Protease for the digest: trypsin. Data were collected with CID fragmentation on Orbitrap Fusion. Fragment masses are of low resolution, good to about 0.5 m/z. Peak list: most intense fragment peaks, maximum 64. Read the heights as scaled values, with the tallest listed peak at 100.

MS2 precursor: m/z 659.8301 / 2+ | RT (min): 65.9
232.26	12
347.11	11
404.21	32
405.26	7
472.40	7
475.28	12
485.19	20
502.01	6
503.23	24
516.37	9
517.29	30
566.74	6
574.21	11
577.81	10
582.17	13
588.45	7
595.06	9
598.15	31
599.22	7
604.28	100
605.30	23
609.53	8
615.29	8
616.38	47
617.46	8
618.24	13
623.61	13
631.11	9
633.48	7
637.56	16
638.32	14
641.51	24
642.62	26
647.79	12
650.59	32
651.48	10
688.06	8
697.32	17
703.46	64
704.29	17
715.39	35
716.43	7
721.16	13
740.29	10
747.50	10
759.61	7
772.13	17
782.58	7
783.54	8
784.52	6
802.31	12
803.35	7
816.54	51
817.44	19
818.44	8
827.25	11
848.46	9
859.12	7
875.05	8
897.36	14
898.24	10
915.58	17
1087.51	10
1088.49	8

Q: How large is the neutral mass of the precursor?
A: With 1.00728 as the proton mass, (m/z − 1.00728) × 2 = 1317.646 Da.

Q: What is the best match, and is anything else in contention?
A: SGDGWLVSLGDGR
How sure: 0.99

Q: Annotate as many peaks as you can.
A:
232.26 → y2
347.11 → y3
404.21 → y4
517.29 → y5
604.28 → y6
703.46 → y7
816.54 → y8
502.01 → y9 2+
503.23 → b5
715.39 → b7
802.31 → b8
915.58 → b9
1087.51 → b11
485.19 → b5-H2O
697.32 → b7-H2O
475.28 → a5
616.38 → b6 or y12 2+
650.59 → parent-H2O 2+
405.26 → y4 iso1
605.30 → y6 iso1
704.29 → y7 iso1
716.43 → b7 iso1
803.35 → b8 iso1
817.44 → y8 iso1
1088.49 → b11 iso1